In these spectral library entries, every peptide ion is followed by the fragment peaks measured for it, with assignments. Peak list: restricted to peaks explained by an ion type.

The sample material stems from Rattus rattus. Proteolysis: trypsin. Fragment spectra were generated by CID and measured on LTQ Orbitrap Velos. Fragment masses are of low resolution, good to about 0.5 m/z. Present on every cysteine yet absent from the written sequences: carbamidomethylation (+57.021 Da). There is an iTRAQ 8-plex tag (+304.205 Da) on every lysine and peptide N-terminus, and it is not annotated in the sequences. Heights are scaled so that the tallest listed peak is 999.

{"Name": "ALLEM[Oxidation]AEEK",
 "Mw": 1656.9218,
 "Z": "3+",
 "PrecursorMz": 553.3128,
 "ions": [[348.3, 101, "a1"], [376.4, 287, "b1"], [440.0, 641, "b5^2"], [451.4, 962, "y1"], [452.4, 128, "y1 iso1"], [455.4, 52, "y5-H2O^2"], [461.4, 64, "a2"], [464.4, 209, "y5^2"], [475.4, 467, "b6^2"], [489.4, 569, "b2"], [490.4, 92, "b2 iso1"], [519.9, 73, "y6-H2O^2"], [562.4, 231, "y2-H2O"], [580.4, 999, "y2"], [581.4, 180, "y2 iso1"], [602.5, 609, "b3"], [603.5, 144, "b3 iso1"], [604.5, 291, "b8^2"], [691.4, 105, "y3-H2O"], [709.5, 426, "y3"], [710.5, 109, "y3 iso1"], [731.5, 426, "b4"], [732.5, 103, "b4 iso1"], [762.5, 62, "y4-H2O"], [780.5, 239, "y4"], [781.5, 64, "y4 iso1"], [878.6, 372, "b5"], [879.6, 144, "b5 iso1"], [949.6, 208, "b6"], [950.6, 73, "b6 iso1"], [1078.7, 64, "b7"]]}
Confidence: very strong, 99%

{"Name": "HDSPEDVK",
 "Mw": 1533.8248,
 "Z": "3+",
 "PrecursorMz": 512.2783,
 "ions": [[279.3, 112, "b2^2"], [322.9, 261, "b3^2"], [371.3, 52, "b4^2"], [414.3, 77, "a1"], [435.9, 206, "b5^2"], [437.4, 93, "y5-H2O^2"], [442.4, 214, "b1"], [443.4, 33, "b1 iso1"], [446.4, 585, "y5^2"], [451.4, 999, "y1"], [452.4, 143, "y1 iso1"], [484.3, 304, "b6-H2O^2"], [542.9, 134, "b7^2"], [550.4, 370, "y2"], [551.4, 61, "y2 iso1"], [557.3, 467, "b2"], [558.3, 74, "b2 iso1"], [616.5, 79, "a3"], [626.4, 282, "b3-H2O"], [627.5, 83, "b3-H2O iso1"], [644.4, 538, "b3"], [645.3, 113, "b3 iso1"], [665.5, 318, "y3"], [666.5, 74, "y3 iso1"], [776.5, 35, "y4-H2O"], [794.6, 86, "y4"], [891.6, 132, "y5"], [892.7, 37, "y5 iso1"], [978.6, 40, "y6"], [985.5, 36, "b6"]]}
Confidence: very strong, 99%